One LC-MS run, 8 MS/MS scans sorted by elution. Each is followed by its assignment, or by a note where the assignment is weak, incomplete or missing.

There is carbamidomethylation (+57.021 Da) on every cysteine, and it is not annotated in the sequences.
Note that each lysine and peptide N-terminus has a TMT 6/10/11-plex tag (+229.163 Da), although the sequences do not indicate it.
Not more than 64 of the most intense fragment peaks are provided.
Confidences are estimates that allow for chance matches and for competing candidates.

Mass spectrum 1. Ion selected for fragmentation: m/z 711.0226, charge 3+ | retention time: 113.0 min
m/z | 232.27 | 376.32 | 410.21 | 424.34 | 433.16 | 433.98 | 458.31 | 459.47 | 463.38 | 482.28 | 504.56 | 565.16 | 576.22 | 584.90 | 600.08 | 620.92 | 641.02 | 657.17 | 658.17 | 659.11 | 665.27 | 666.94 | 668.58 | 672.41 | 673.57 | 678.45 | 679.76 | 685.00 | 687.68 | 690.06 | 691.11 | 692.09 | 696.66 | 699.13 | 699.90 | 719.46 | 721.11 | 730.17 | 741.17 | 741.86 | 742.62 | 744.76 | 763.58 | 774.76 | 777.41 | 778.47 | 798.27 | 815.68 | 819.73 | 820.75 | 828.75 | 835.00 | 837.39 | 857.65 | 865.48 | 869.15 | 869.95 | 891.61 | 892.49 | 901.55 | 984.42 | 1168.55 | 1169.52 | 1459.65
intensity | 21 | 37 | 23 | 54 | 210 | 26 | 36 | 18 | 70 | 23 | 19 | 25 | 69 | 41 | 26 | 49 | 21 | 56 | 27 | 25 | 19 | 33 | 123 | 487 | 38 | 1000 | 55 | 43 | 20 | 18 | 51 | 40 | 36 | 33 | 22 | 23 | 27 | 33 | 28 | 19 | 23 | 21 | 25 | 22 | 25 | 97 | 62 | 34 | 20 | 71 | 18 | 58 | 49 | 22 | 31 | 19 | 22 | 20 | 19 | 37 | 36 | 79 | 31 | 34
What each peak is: 232.27: y2 | 433.16: b6-98^2+ | 458.31: y4 | 584.90: y11^2+ | 668.58: y12^2+ | 678.45: precursor-98^3+ | 719.46: y14-98^2+ | 778.47: b5-18 | 798.27: y8 | 865.48: b6-98 | 901.55: b15-98^2+ | 984.42: y9 | 1168.55: y11 | 1169.52: y11 iso1
Plausible peptides:
- RPLLSS(+79.97)PSWGGPEPEGR 0.85
- RPLLS(+79.97)SPSWGGPEPEGR 0.15
Same sequence; the site is what is uncertain.
Calculated mass: 2130.0462 Da | Mass error: -0.1 ppm | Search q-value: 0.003 | Protein match: Arf-GAP with GTPase, ANK repeat and PH domain-containing protein 2 (Agap2, Q3UHD9)

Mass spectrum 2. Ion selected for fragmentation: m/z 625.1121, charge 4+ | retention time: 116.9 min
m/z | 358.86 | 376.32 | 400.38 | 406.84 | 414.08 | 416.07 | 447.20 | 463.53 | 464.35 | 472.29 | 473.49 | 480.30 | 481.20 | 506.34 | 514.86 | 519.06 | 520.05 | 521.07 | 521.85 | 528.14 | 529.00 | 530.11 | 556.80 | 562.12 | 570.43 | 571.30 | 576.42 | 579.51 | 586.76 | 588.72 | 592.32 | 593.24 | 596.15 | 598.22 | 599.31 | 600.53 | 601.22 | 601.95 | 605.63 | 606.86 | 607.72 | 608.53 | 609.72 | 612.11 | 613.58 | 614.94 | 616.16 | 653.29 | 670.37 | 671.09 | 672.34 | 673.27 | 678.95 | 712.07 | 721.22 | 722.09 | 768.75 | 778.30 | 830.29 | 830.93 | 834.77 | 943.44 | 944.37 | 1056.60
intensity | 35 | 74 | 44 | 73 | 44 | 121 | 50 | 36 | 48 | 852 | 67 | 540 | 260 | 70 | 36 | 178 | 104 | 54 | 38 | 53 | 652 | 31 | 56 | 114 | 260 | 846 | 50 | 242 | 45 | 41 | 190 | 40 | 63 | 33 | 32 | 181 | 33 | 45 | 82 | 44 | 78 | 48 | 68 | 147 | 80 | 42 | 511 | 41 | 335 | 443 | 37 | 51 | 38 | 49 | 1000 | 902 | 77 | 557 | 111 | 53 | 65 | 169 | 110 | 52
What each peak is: 376.32: y1 | 400.38: b2 | 472.29: b7^2+ | 480.30: y4^2+ | 519.06: y9^3+ | 529.00: b8^2+ | 570.43: b9-18^2+ | 571.30: y6-98^2+ or y5^2+ | 579.51: b9^2+ | 600.53: precursor-98^4+ | 670.37: b11-18^2+ | 721.22: y8^2+ or b12-98^2+ | 778.30: y9^2+ | 830.29: b6 | 943.44: b7 | 944.37: b7 iso1 | 1056.60: b8
Plausible peptides:
- GISQTNLITTVT(+79.97)PEKK 0.95
Calculated mass: 2496.4173 Da | Mass error: +0.8 ppm | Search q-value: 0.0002

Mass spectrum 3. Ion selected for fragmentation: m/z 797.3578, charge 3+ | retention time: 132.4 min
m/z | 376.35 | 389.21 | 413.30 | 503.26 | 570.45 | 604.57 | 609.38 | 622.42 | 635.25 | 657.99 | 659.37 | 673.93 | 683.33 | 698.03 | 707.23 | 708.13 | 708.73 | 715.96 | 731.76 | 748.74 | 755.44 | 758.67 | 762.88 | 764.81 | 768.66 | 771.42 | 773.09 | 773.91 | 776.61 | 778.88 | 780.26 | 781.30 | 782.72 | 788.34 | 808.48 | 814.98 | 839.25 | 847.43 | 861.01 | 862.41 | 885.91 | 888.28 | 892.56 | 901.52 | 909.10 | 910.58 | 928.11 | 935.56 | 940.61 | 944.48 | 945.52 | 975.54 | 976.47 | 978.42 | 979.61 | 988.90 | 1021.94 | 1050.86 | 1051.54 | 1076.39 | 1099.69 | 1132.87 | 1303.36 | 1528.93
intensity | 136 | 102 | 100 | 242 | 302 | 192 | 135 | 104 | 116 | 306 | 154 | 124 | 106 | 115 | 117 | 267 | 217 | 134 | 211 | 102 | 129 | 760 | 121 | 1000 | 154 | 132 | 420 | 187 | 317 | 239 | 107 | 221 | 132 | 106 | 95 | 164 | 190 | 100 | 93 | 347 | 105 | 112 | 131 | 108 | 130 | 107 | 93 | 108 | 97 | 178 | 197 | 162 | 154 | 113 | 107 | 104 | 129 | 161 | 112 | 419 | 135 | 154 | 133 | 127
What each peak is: 389.21: y3 | 413.30: b2-98 | 503.26: y4 | 609.38: y10^2+ | 657.99: y11^2+ | 659.37: b10-98^2+ | 715.96: b11-98^2+ | 764.81: precursor-98^3+ | 773.09: y13^2+ | 862.41: y7 | 935.56: b14-18^2+ | 940.61: y16^2+ | 944.48: b14^2+ | 975.54: y8 | 978.42: b7-98 | 1076.39: b7 | 1099.69: b17-18^2+
Plausible peptides:
- NS(+79.97)GYDTEPEIIEETNVDR 0.90
- NSGYDT(+79.97)EPEIIEETNVDR 0.10
Same sequence; the site is what is uncertain.
Calculated mass: 2389.0525 Da | Mass error: -0.4 ppm | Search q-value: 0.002

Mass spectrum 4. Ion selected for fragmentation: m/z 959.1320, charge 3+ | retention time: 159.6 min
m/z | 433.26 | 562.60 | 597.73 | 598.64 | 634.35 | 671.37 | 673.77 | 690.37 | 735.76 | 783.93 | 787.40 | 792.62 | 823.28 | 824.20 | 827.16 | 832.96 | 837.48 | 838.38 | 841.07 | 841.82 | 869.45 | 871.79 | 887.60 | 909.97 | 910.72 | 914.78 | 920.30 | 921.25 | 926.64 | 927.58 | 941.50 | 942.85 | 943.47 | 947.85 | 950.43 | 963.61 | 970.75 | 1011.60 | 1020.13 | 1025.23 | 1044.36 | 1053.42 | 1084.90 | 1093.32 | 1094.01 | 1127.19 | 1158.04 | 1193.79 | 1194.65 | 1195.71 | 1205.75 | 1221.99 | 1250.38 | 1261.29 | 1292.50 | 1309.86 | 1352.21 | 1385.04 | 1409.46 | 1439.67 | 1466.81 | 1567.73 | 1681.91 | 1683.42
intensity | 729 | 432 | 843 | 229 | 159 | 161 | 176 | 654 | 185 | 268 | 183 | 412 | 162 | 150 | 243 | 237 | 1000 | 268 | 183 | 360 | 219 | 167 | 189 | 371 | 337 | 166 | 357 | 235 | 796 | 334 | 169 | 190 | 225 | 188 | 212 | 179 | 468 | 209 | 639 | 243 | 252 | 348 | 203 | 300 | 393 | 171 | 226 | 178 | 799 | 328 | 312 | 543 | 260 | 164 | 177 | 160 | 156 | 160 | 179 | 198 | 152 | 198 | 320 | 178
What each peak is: 433.26: y2 | 671.37: b11-98^2+ | 690.37: y4 | 787.40: b5 | 792.62: b13-98^2+ | 827.16: y12^2+ | 837.48: y5 | 838.38: y5 iso1 | 841.07: b14-98^2+ | 841.82: b13^2+ | 914.78: b15-98^2+ | 926.64: precursor-98^3+ | 950.43: y6 | 963.61: b15^2+ | 1020.13: b16^2+ | 1194.65: y8 | 1195.71: y8 iso1 | 1221.99: b19^2+ | 1439.67: b11 | 1567.73: b12
Plausible peptides:
- TPTEEGT(+79.97)PTSEQNPFLFQEGK 0.65
- T(+79.97)PTEEGTPTSEQNPFLFQEGK 0.20
- TPT(+79.97)EEGTPTSEQNPFLFQEGK 0.05
Same sequence; the site is what is uncertain.
Protein match: Ankyrin-2 (Ank2, Q8C8R3)

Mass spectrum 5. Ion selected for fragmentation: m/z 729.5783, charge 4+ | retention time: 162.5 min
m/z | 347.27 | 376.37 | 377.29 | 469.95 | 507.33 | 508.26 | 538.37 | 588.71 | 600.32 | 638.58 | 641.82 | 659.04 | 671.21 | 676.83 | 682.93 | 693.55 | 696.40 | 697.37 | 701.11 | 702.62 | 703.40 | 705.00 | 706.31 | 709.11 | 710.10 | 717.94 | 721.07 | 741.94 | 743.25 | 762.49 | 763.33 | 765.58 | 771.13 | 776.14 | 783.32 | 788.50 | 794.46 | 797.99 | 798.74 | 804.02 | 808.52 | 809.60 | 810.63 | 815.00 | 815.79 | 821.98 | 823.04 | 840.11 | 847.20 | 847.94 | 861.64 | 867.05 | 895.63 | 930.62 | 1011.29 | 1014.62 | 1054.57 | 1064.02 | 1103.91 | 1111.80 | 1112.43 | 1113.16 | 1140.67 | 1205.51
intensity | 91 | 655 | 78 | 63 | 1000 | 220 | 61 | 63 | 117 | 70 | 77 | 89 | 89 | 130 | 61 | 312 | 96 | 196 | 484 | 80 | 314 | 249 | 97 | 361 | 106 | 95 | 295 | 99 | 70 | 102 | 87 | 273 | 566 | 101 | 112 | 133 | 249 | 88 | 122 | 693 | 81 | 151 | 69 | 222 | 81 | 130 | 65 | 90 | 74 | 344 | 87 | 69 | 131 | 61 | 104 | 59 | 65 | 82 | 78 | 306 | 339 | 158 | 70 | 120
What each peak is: 347.27: y3^2+ | 376.37: y1 | 377.29: y1 iso1 | 507.33: y2 | 508.26: y2 iso1 | 638.58: b4-18 | 693.55: y3 | 702.62: y10-98^2+ | 771.13: b12-98^2+ | 808.52: y4 | 861.64: b13-18^2+ | 895.63: y5 | 1011.29: b15^2+ | 1054.57: b16^2+ | 1112.43: b17^2+
Plausible peptides:
- IAELEEERSQGS(+79.97)TS(+79.97)NSDWMK 0.25
- IAELEEERS(+79.97)QGS(+79.97)TSNSDWMK 0.15
- IAELEEERS(+79.97)QGSTS(+79.97)NSDWMK 0.15
- IAELEEERSQGS(+79.97)T(+79.97)SNSDWMK 0.10
Same sequence; the site is what is uncertain.

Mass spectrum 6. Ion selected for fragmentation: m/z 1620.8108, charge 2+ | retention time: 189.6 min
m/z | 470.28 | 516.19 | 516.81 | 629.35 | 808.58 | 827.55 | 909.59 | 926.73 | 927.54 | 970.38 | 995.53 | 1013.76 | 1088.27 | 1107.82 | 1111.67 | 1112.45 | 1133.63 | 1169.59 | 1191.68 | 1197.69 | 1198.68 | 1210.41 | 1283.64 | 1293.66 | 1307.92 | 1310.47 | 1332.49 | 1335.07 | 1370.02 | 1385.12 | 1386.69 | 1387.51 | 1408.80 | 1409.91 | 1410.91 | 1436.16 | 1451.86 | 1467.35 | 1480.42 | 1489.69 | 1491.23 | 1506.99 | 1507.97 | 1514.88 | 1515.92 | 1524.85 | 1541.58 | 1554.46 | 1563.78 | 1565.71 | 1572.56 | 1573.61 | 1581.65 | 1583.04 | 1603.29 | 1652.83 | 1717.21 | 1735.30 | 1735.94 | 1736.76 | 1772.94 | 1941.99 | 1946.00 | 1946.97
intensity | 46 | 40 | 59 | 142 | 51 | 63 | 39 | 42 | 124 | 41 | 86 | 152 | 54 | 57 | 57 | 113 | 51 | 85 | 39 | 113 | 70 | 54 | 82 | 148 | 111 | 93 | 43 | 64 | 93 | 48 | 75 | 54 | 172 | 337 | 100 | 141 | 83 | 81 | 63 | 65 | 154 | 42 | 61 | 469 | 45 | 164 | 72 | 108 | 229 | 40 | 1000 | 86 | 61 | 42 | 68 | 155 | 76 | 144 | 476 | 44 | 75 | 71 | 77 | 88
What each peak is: 629.35: b4 | 827.55: b6 | 909.59: b7-17 | 926.73: b7 | 995.53: b8-18 | 1013.76: b8 | 1111.67: y10-98 | 1112.45: y9 | 1169.59: a10 | 1191.68: y10-18 | 1197.69: b10 | 1198.68: b10 iso1 | 1408.80: y13-98 | 1409.91: y12 | 1410.91: y12 iso1 | 1489.69: y13-17 | 1491.23: b13 | 1506.99: y13 | 1652.83: y15-98 | 1717.21: b15-18 | 1735.30: b15 | 1946.00: y18-98
Plausible peptides:
- GTQLPTVSPSPPVMIPTVPHTEYIEGS(+79.97)P 0.90
- GTQLPTVSPSPPVMIPTVPHT(+79.97)EYIEGSP 0.10
Same sequence; the site is what is uncertain.
Calculated mass: 3239.6028 Da | Mass error: +1.3 ppm | Protein match: Microtubule-associated protein 6 (Map6, Q7TSJ2)

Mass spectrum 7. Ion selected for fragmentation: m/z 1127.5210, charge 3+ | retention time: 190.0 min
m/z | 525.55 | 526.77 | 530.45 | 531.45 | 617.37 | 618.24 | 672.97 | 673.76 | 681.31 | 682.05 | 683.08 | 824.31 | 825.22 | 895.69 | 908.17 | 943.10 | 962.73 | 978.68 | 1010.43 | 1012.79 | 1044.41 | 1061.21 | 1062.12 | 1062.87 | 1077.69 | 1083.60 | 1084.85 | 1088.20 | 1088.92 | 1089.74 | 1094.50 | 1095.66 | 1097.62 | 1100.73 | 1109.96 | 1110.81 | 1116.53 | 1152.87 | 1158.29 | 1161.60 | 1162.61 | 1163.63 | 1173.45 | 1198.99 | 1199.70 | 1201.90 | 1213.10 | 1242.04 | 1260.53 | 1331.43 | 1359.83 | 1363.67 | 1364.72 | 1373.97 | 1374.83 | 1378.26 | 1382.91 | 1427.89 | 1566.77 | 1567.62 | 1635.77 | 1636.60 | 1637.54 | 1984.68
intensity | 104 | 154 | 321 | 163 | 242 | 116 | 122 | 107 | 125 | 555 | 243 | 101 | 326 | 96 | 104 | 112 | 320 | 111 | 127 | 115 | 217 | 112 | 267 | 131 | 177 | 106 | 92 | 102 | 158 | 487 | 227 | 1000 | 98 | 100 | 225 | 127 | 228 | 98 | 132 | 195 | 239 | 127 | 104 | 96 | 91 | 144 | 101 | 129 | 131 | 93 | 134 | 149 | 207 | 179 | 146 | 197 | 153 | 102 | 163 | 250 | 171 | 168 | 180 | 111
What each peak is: 525.55: y8^2+ | 530.45: y3 | 617.37: y4 | 618.24: y4 iso1 | 682.05: y11^2+ | 824.31: y14^2+ | 908.17: y15^2+ | 962.73: y7 | 1012.79: y18-98^2+ or y17^2+ | 1373.97: y24-98^2+ or b23-18^2+ | 1382.91: b23^2+ | 1566.77: b12 | 1635.77: b13-98 | 1636.60: b13-98 iso1
Plausible peptides:
- GYSYFTGSS(+79.97)PPLS(+79.97)PSTPSESPTFSPGK 0.30
- GYS(+79.97)YFTGSSPPLS(+79.97)PSTPSESPTFSPGK 0.15
- GYSYFTGS(+79.97)SPPLS(+79.97)PSTPSESPTFSPGK 0.10
- GYSYFT(+79.97)GSSPPLS(+79.97)PSTPSESPTFSPGK 0.10
Same sequence; the site is what is uncertain.

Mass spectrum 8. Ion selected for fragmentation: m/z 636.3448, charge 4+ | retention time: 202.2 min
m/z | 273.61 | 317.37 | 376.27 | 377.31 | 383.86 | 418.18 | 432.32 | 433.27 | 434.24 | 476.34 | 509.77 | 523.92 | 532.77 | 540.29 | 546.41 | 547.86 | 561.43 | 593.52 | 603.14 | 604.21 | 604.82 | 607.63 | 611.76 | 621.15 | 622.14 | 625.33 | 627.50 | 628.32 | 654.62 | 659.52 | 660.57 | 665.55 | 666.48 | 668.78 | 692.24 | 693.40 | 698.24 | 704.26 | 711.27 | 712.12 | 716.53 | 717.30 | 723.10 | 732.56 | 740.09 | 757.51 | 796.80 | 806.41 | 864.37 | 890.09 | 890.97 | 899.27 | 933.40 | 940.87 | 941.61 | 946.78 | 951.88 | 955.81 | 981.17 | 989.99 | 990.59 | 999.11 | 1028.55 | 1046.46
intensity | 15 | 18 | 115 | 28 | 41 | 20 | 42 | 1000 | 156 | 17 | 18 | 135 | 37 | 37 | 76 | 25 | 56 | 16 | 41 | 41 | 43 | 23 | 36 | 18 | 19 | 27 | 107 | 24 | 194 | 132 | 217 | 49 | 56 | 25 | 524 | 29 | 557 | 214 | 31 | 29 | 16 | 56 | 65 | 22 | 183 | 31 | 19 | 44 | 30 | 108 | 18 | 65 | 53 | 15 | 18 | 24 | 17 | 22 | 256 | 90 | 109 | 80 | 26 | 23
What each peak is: 376.27: y1 | 377.31: y1 iso1 | 433.27: y2 | 434.24: y2 iso1 | 546.41: y3 | 659.52: b10-18^2+ | 717.30: b4-18 | 732.56: b11^2+ | 740.09: y12^2+ | 864.37: b5 | 890.09: b14-18^2+ | 933.40: b6-18 | 989.99: b16-18^2+ | 999.11: b16^2+
Plausible peptides:
- QLS(+79.97)PESLGTLQFGELSLGK 0.98
Calculated mass: 2541.3497 Da | Mass error: +0.1 ppm | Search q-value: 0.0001 | Protein match: Microtubule-associated protein 1A (Map1a, Q9QYR6)

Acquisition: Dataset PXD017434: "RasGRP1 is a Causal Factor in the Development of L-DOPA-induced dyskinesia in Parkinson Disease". Sample: Mus musculus. The study asks how striatal RasGRP1 contributes to L-DOPA-induced dyskinesia in a 6-hydroxydopamine lesioned mouse model of Parkinson disease. Striatum from wild type and RasGRP1 knockout mice treated with L-DOPA was analysed by TMT-labelled phosphoproteomics, with both genotypes multiplexed in each plex. Proteins were cut into peptides with trypsin. For these measurements the instrument was Orbitrap Fusion and fragmentation was done by CID. Fragment m/z values are accurate only to about 0.5.